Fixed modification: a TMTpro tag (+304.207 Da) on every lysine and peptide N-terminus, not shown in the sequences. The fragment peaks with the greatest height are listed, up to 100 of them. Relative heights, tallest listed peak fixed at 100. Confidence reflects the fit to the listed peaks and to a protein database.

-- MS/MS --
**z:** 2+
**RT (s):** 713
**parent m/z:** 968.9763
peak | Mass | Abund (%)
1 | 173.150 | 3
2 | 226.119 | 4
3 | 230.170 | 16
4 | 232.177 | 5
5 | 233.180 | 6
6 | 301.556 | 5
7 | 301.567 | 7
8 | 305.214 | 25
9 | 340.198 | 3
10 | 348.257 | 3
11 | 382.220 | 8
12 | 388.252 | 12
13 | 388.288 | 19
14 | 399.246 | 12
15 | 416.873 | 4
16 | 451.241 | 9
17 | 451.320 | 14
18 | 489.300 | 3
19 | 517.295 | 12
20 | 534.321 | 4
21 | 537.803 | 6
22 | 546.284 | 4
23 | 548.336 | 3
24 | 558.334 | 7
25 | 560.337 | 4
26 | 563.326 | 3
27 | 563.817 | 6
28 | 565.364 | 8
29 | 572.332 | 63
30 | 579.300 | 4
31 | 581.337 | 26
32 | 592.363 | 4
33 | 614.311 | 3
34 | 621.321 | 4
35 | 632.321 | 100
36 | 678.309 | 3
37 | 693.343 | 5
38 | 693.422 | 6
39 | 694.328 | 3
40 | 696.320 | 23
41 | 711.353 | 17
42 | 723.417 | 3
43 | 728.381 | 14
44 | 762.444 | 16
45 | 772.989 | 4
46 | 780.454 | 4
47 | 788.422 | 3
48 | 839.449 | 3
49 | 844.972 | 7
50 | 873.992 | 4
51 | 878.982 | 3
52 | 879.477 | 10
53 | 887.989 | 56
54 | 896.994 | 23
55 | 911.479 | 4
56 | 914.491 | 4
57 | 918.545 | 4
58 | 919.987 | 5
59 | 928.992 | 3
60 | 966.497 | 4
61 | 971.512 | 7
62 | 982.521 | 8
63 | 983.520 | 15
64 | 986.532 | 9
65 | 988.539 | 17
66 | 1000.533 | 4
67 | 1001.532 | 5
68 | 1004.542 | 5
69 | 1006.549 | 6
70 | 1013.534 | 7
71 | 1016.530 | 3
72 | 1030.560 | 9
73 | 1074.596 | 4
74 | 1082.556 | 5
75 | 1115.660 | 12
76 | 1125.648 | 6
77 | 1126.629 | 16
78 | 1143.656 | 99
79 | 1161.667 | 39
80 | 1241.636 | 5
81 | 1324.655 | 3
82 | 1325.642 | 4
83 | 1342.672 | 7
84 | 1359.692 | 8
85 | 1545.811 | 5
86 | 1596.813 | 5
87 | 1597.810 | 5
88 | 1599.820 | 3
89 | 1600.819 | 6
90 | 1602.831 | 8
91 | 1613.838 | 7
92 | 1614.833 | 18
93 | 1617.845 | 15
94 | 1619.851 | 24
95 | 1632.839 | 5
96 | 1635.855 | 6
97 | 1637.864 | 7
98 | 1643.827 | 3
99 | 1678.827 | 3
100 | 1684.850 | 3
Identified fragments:
| m/z | ion |
|---|---|
| 451.320 | y1 +K |
| 565.364 | y2 +N |
| 693.422 | y3 +Q |
| 1016.530 | y5 +RS[+79.9663] |
| 1241.636 | y7 +PQ |
| 621.321 | y7^2+ |
| 696.320 | b3 +M[+15.9949]ED |
| 548.336 | y2-17 |
| 762.444 | y4-98 |
| 918.545 | y5-98 |
| 1143.656 | y7-98 |
| 572.332 | y7-98^2+ |
| 517.295 | b2-64 |
| 632.321 | b3-64 |
| 678.309 | b3-18 |
| 1013.534 | b6-64 |
| 919.987 | p-98^2+ |
| 382.220 | int PQR |
| 305.214 | tag ion |
First choice: M[+15.9949]EDPQRS[+79.9663]QNK
Probability: 0.99
Modified residues: oxidation on M1 and phosphorylation on S7; Error: +0.5 ppm; Intensity explained: 38%; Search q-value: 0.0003; From protein: Ephexin-1 (Ngef, Q8CHT1); Protein's organism: Mus musculus

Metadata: Sampled organism(s): Mus musculus. Recorded for this sample: material: brain. The protease here was trypsin. Instrument: Q Exactive HF; fragmentation: HCD.